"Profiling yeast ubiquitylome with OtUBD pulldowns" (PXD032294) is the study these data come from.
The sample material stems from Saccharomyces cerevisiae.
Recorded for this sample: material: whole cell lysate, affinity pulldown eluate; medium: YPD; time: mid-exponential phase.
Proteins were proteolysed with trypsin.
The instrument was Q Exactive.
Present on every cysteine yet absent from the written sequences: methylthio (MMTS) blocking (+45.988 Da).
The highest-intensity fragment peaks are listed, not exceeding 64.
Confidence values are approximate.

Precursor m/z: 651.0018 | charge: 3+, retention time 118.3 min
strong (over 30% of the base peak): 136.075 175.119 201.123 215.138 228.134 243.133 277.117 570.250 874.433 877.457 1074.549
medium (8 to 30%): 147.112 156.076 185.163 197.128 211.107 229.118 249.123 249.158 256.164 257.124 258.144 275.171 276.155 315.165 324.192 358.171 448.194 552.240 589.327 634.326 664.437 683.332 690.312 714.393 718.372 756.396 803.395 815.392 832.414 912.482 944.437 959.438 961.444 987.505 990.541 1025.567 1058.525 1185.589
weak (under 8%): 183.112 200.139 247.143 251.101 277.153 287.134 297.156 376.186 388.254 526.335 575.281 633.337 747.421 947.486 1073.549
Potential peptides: {"KLANVMGYLENESNLQK": "98%"}
Mods: none; Elemental formula: C84H139N23O28S; Calculated mass: 1949.9881 Da; Intensity explained: 30%; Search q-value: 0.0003; Organism: Saccharomyces cerevisiae; Order taken from the database: K1-V5, M6-G7, S13-N14
Fragment annotation:
y1: 147.112
y2: 275.171
y3: 388.254
y5: 589.327
y6: 718.372
y7: 832.414
y9: 1074.549
b5: 526.335
b7: 714.393
b8: 877.457
b9: 990.541
y2-NH3: 258.144
y7-NH3: 815.392
y8-NH3: 944.437
int(SNL-H2O): 297.156
int(SNL): 315.165
Y immonium: 136.075